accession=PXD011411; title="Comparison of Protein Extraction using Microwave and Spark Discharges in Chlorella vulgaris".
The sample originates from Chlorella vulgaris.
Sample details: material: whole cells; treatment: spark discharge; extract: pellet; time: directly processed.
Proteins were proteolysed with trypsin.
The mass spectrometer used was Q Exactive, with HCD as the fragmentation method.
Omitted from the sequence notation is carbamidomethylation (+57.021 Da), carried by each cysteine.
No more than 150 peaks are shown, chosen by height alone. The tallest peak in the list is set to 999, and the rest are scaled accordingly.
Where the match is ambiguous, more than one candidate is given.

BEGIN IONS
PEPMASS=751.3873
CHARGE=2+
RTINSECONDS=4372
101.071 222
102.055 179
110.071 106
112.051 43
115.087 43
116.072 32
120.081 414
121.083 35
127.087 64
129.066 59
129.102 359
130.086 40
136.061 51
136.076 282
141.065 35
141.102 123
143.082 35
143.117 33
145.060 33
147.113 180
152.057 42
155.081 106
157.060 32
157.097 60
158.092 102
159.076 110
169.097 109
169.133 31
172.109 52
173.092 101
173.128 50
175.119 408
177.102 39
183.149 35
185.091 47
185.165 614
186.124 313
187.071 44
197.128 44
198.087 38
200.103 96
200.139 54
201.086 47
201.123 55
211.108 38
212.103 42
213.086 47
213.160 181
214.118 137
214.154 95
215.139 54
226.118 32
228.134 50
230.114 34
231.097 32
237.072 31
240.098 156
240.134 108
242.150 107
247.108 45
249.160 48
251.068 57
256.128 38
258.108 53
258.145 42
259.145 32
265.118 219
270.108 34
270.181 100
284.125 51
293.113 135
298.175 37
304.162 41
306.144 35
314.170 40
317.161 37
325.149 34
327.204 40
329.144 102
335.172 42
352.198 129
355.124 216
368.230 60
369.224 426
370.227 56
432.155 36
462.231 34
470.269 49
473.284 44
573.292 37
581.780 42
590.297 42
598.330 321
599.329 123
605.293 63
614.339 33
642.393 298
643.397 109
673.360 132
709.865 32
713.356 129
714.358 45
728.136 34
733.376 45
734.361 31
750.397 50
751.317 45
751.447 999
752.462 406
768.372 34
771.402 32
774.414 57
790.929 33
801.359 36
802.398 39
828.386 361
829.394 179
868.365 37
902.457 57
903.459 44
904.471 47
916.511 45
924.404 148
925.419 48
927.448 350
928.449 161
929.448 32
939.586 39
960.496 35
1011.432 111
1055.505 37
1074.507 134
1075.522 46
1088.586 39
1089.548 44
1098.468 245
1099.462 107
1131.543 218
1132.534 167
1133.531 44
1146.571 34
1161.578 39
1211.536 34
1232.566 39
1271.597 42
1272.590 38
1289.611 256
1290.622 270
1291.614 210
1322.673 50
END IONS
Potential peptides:
1) LVGTGFVDDGATPPR, probability 99%
Precursor error: +1.9 ppm
Share of listed intensity explained: 34%
Observed mass: 1500.760 Da
Stretches of unproven order: L1-V2, G5-F6, G10-A11
Ion assignments: y1 175.119, y3 369.224, y4 470.269, y6 598.330, y7 713.356, y8 828.386, y9 927.448, y11 1131.543, y13 1289.611, b2 213.160, b3 270.181, y1-NH3 158.092, y3-NH3 352.198, y13-H2O 1271.597, b8-H2O 771.402, a2 185.165, internal-GAT-H2O 212.103, internal-GAT 230.114, internal-VGT-H2O 240.134, internal-VGT 258.145, internal-TGF 306.144, immonium F 120.081, immonium F iso1 121.083, y3 iso1 370.227, y6 iso1 599.329, y7 iso1 714.358, y8 iso1 829.394, y9 iso1 928.449, y9 iso2 929.448, y13-H2O iso1 1272.590, y13 iso1 1290.622